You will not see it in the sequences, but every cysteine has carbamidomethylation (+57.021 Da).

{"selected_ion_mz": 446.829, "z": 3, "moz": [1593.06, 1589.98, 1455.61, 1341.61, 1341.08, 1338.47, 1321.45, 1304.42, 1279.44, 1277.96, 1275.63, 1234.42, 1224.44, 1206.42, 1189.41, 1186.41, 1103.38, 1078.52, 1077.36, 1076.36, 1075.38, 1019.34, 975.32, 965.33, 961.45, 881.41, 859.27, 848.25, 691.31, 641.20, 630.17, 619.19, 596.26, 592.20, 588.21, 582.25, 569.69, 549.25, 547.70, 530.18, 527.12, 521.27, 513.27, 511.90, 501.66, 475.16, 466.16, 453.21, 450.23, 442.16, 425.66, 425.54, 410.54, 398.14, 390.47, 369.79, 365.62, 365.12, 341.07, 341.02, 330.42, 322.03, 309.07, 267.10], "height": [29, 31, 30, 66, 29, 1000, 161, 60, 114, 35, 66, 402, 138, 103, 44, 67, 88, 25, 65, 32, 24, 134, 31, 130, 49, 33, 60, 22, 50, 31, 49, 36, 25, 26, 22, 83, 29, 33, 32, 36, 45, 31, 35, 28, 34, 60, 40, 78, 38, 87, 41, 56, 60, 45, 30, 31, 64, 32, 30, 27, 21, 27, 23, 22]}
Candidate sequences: {"NMQDMVEDYR with a calcium ion in place of two protons (+37.947 Da) (unlocalised)": "40%", "another sequence or form": "60%"}
Neutral mass: 1337.465 Da
Ions assigned:
  453.21 y3
  527.12 b4
  582.25 y4
  965.33 y7
  1075.38 y8-H2O
  1076.36 y8-NH3
  1206.42 y9-H2O
  1224.44 y9
  1338.47 precursor

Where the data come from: This one is from Homo sapiens. Sample details: strain: Caco-2; material: cells. The peptides come from proteins digested with trypsin. Instrument | Q Exactive. Fragment peaks have been charge-reduced to 1+ wherever their charge could be determined.